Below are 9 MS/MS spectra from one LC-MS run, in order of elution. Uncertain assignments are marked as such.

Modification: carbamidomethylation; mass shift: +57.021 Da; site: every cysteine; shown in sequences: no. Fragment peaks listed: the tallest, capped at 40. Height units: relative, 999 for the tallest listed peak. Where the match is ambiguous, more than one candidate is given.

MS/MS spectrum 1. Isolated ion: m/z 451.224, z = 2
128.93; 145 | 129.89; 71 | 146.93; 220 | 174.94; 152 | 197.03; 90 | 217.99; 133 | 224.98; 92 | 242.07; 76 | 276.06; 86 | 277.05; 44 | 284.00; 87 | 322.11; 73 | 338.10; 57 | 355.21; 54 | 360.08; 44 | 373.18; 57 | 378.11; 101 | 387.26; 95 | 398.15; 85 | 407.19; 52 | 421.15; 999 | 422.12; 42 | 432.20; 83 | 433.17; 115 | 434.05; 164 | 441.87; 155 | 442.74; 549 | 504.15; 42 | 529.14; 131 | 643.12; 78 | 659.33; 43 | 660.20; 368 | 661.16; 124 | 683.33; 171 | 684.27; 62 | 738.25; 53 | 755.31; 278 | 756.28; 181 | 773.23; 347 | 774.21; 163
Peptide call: KLMMNHQ
Certainty: firm
Source protein: Threonine synthase (thrC, P00934)
Protein's organism: Escherichia coli
Precursor neutral mass: 900.433 Da
Order not shown by the fragments: none
Fragment ions: 128.93 (y1-H2O); 146.93 (y1); 224.98 (b2-NH3); 242.07 (b2); 284.00 (y2); 355.21 (b3-H2O); 373.18 (b3); 387.26 (y6++); 398.15 (y3); 504.15 (b4); 529.14 (y4); 643.12 (y5-NH3); 660.20 (y5); 661.16 (y5 M+1); 738.25 (b6-NH3); 755.31 (b6); 773.23 (y6); 774.21 (y6 M+1)

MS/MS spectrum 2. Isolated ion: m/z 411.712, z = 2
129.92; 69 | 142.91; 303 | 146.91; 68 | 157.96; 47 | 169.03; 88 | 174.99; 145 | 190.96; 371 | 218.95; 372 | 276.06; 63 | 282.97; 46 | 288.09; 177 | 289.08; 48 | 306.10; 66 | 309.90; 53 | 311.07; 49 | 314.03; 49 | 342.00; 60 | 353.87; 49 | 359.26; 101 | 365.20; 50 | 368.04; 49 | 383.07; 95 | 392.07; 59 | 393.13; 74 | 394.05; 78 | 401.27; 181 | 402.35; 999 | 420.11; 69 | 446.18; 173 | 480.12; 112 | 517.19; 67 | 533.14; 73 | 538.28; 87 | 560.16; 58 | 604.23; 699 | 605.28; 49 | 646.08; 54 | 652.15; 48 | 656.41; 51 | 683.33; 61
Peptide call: SMSAGLTR
Certainty: firm
Source protein: AMP nucleosidase (amn, P0AE13)
Protein's organism: Escherichia coli
Precursor neutral mass: 821.409 Da
Order not shown by the fragments: S1-M2, G5-L6
Fragment ions: 157.96 (y1-NH3); 174.99 (y1); 190.96 (a2); 218.95 (b2); 276.06 (y2); 288.09 (b3-H2O); 306.10 (b3); 359.26 (y7-H2O++); 402.35 (parent-H2O++); 446.18 (y4); 517.19 (y5); 604.23 (y6); 605.28 (y6 M+1)

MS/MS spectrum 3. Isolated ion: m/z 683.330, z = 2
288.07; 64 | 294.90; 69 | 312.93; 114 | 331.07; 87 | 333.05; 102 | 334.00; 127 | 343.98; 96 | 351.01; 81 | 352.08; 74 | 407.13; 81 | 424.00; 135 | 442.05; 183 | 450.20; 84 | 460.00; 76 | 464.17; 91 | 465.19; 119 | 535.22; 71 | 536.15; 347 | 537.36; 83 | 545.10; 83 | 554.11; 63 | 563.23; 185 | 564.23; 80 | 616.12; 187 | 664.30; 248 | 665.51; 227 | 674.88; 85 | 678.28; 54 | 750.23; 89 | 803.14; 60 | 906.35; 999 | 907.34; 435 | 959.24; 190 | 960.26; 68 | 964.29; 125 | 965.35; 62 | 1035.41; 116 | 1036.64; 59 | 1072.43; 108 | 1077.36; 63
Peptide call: GGSEEPMDLFKR
Certainty: good
Source protein: Oligopeptidase A (prlC, P27298)
Protein's organism: Escherichia coli
Precursor neutral mass: 1364.645 Da
Order not shown by the fragments: G1-E4, P6-M7, F10-R12
Fragment ions: 312.93 (b4-H2O); 331.07 (b4); 442.05 (b5-H2O); 450.20 (y3); 460.00 (b5); 563.23 (y4); 564.23 (y4 M+1); 678.28 (y5); 803.14 (b8); 906.35 (y7); 907.34 (y7 M+1); 1035.41 (y8)

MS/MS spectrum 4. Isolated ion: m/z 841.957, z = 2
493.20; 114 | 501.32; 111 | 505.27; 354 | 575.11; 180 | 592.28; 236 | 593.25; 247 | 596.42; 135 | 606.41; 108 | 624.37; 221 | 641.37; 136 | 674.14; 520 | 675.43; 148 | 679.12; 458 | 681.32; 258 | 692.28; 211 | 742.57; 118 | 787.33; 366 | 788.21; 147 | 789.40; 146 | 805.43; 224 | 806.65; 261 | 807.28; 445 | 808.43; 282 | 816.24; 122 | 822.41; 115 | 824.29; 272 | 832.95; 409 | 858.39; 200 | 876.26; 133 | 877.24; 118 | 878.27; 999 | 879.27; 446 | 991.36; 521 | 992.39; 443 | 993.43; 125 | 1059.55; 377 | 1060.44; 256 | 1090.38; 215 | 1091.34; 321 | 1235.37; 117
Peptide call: SAGYTLVLAQSSGTTVK
Certainty: firm
Source protein: Lipoprotein YghG (yghG, Q46835)
Protein's organism: Escherichia coli
Precursor neutral mass: 1681.899 Da
Order not shown by the fragments: S1-L6, T14-K17
Fragment ions: 505.27 (y5); 575.11 (b6-H2O or y6-NH3); 592.28 (y6); 593.25 (b6); 674.14 (b7-H2O); 679.12 (y7); 692.28 (b7); 787.33 (b8-H2O); 788.21 (b8-H2O M+1); 805.43 (b8); 807.28 (y8); 808.43 (y8 M+1); 832.95 (parent-H2O++); 858.39 (b9-H2O); 876.26 (b9); 878.27 (y9); 879.27 (y9 M+1); 991.36 (y10); 1090.38 (y11); 1091.34 (b11); 1235.37 (b13)

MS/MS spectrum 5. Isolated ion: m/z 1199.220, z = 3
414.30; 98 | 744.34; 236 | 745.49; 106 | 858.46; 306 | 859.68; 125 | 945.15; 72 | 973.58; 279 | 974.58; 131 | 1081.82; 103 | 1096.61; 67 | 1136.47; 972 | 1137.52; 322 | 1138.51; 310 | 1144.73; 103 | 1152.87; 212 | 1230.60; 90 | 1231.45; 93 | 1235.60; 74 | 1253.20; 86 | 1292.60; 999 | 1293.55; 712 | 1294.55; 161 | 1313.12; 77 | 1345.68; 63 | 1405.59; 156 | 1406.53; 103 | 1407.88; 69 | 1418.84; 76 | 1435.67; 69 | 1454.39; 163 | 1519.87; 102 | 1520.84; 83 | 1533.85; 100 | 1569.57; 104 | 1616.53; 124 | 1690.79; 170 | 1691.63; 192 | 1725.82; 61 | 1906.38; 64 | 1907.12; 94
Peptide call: ACQVACSEWNDIRDTVGNNIGVYDNPNDLSAK
Certainty: good
Source protein: Formate dehydrogenase-O iron-sulfur subunit (fdoH, P0AAJ5)
Protein's organism: Escherichia coli
Precursor neutral mass: 3594.638 Da
Order not shown by the fragments: A1-V4, C6-E8, W9-I12, R13-V16, G17-N18, Y23-D24, P26-K32
Fragment ions: 744.34 (y7); 745.49 (y7 M+1); 858.46 (y8); 973.58 (y9 or b17-NH3++); 1081.82 (y20++); 1136.47 (y10); 1137.52 (y10 M+1); 1152.87 (b20++); 1230.60 (b22++); 1235.60 (y11); 1292.60 (y12); 1293.55 (y12 M+1); 1345.68 (y24++); 1405.59 (y13); 1406.53 (y13 M+1); 1519.87 (y14); 1520.84 (y14 M+1); 1533.85 (y27++); 1569.57 (y28++); 1690.79 (y16); 1691.63 (y16 M+1)

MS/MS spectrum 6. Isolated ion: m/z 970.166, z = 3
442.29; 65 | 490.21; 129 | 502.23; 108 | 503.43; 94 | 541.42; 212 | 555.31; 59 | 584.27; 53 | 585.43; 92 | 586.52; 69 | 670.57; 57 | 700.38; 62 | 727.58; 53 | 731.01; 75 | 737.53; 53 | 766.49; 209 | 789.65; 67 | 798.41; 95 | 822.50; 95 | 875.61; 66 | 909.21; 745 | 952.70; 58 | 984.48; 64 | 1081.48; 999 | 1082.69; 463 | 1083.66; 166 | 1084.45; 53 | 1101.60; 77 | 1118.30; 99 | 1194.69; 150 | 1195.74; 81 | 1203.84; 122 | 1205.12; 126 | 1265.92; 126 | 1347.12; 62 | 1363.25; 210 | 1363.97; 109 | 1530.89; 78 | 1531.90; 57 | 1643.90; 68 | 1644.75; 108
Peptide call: ALPGYGDGEIQATISGLALPGETVADQHK
Certainty: good
Source protein: Alpha-2-macroglobulin (yfhM, P76578)
Protein's organism: Escherichia coli
Precursor neutral mass: 2907.476 Da
Order not shown by the fragments: A1-L2, P3-Y5, G6-D7, G8-Q11, A12-S15, G21-E22, T23-K29
Fragment ions: 502.23 (b5); 541.42 (y10++ or b6-H2O); 737.53 (b15++); 798.41 (y7); 822.50 (b17++); 909.21 (y27+++); 984.48 (y9); 1081.48 (y10); 1101.60 (b11); 1118.30 (y22++); 1194.69 (y11); 1195.74 (y11 M+1); 1265.92 (y12); 1530.89 (b16); 1531.90 (b16 M+1); 1643.90 (b17)

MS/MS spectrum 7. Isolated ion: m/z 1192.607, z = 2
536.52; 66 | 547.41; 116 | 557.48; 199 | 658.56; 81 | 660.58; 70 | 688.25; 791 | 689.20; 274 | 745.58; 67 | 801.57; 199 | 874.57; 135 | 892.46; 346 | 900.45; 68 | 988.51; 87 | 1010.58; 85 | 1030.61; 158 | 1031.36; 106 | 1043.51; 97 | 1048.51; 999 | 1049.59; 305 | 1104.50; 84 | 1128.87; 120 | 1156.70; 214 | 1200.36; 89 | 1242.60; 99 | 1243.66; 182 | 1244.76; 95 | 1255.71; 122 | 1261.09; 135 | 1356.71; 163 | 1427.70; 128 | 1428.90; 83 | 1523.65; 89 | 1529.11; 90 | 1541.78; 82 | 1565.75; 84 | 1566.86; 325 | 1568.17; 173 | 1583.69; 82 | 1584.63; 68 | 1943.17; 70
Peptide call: (pyro)-QLAFNMLPLLPDSEGSVREER
Certainty: tentative
Precursor neutral mass: 2383.199 Da
Fragment ions: 557.48 (b5); 660.58 (a6); 688.25 (b6 or y5); 801.57 (b7); 1030.61 (y9-H2O); 1048.51 (y9); 1049.59 (y9 M+1); 1242.60 (y11-H2O); 1243.66 (y11-NH3); 1244.76 (y11-NH3 M+1); 1356.71 (y12-NH3); 1565.75 (y14-H2O); 1566.86 (y14-NH3); 1583.69 (y14); 1584.63 (y14 M+1)

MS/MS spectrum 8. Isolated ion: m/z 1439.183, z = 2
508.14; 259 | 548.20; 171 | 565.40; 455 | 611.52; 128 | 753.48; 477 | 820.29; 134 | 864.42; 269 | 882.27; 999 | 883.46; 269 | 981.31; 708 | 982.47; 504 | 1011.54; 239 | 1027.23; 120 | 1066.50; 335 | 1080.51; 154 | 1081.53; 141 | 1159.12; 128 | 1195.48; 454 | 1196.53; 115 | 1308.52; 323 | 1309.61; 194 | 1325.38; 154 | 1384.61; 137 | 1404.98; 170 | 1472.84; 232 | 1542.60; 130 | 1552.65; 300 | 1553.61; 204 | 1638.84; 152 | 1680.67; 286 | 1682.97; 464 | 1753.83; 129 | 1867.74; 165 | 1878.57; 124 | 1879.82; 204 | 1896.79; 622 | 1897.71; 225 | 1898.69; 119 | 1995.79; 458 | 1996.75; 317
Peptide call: LMEEISYDASDLSGQNITIDADYVSK
Certainty: tentative
Precursor neutral mass: 2876.351 Da
Fragment ions: 981.31 (b8); 982.47 (b8 M+1); 1011.54 (y9); 1753.83 (b16); 1879.82 (y18-NH3); 1896.79 (y18); 1897.71 (y18 M+1)

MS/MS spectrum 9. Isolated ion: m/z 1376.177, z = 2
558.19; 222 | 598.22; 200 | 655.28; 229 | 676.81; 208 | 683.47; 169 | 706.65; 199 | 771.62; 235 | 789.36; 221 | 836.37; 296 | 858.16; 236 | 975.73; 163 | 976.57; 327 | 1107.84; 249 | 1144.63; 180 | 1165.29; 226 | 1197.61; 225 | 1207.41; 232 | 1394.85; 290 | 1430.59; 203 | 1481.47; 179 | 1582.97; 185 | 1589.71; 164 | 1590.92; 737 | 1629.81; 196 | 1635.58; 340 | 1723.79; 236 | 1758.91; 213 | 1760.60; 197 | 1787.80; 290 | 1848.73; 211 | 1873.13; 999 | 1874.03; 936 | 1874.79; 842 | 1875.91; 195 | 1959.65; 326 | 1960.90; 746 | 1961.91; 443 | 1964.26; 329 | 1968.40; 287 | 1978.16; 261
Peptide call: FNDSQSLSPWPVSEAMADIVTTSLR
Certainty: good
Source protein: FAD:protein FMN transferase (apbE, P0AB86)
Protein's organism: Escherichia coli
Precursor neutral mass: 2750.339 Da
Order not shown by the fragments: F1-L7, P11-M16, A17-D18, I19-R25
Fragment ions: 771.62 (y7-H2O); 789.36 (y7); 975.73 (y9); 976.57 (b9); 1144.63 (b10-H2O or y21++); 1589.71 (y15); 1758.91 (y16-NH3 or b16-H2O); 1873.13 (y17); 1874.03 (y17 M+1); 1959.65 (y18)

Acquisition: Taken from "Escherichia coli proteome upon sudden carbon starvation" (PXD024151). The sample is from Escherichia coli. enzyme=trypsin. MS2 spectra: CID, acquired on LTQ Orbitrap Elite. Fragment tolerance: 0.5 m/z.